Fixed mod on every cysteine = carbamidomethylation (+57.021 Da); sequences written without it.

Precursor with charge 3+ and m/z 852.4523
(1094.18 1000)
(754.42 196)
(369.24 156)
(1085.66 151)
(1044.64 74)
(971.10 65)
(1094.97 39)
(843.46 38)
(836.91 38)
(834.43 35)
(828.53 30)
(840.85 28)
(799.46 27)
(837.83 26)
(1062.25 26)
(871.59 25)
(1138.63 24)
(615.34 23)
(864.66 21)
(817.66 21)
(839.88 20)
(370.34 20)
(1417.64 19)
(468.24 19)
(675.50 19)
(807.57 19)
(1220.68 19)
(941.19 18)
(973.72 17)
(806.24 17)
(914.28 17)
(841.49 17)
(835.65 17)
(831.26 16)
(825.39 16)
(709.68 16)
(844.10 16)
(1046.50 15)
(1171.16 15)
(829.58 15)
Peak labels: 369.24 (y3), 615.34 (y5), 828.53 (y7), 843.46 (b8), 864.66 (b16^2), 971.10 (b18^2), 1044.64 (b19^2), 1094.18 (b20^2), 754.42 (b7-H2O), 370.34 (y3 isotope), 829.58 (y7 isotope)
Assignment: DLHVPIPAVAE[+14.0157]M[+15.9949]NPNVNVFVPPR (35%)

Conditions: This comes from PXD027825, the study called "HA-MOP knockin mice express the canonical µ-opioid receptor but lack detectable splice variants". The sample is from Mus musculus. HA-tagged mu-opioid receptor (HA-MOP) knock-in mice were used to immunoisolate the receptor from brain, to map agonist-induced phosphorylation and to look for peptides of proposed C-terminal splice variants. Mice received saline, morphine, fentanyl or etonitazene, and the HA-MOP gel band of each brain immunoprecipitate was analysed by repeated nanoLC-MS/MS injections. Proteins were proteolysed with trypsin. Instrument = LTQ Orbitrap Velos; fragmentation = CID. MS2 resolution: low (0.5 m/z tolerance).